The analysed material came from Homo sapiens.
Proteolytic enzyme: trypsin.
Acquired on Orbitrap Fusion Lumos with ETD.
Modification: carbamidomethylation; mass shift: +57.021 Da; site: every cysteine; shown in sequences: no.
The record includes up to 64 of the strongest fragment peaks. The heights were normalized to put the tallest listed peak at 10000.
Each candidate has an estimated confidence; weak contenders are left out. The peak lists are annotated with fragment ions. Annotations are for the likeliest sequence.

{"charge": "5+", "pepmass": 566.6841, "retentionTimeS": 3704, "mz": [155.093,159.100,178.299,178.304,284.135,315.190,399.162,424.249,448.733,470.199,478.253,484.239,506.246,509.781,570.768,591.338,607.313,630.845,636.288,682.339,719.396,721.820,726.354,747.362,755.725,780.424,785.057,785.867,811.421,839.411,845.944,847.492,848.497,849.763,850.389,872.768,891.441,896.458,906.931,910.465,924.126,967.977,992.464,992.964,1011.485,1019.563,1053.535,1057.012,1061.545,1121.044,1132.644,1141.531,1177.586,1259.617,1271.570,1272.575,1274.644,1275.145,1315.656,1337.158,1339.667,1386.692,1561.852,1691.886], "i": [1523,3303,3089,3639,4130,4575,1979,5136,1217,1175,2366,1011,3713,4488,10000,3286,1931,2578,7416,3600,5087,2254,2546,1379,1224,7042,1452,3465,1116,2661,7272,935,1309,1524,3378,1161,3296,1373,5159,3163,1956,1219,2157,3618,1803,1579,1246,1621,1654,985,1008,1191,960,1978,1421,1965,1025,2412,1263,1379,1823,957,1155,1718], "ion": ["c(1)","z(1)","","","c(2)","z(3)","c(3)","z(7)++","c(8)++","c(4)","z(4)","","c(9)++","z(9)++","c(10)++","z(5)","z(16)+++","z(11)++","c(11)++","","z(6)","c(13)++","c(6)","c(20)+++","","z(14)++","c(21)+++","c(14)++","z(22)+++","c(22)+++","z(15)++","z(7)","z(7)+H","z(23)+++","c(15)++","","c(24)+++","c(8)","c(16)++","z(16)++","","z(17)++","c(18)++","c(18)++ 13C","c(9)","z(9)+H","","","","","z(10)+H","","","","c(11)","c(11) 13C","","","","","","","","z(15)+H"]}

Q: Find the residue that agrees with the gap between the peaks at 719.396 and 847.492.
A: The peaks are 128.096 apart, matching lysine (K) with residue mass 128.095.

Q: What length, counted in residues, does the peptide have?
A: A total of 25 residues.

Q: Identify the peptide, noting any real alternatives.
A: HEDAQKAVDEMNGKELNGKQIYVGR
ID confidence: secure, 99%

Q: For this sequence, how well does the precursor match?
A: The mass error is -1.2 ppm, as the calculated m/z is 566.6848.

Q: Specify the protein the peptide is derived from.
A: Polyadenylate-binding protein 1 (PABPC1, P11940), residues 241 to 265 (other genes whose proteins hold it: 1).

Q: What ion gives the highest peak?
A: m/z 570.768 = c(10)++; the first 10 residues (HEDAQKAVDE), charge 2+.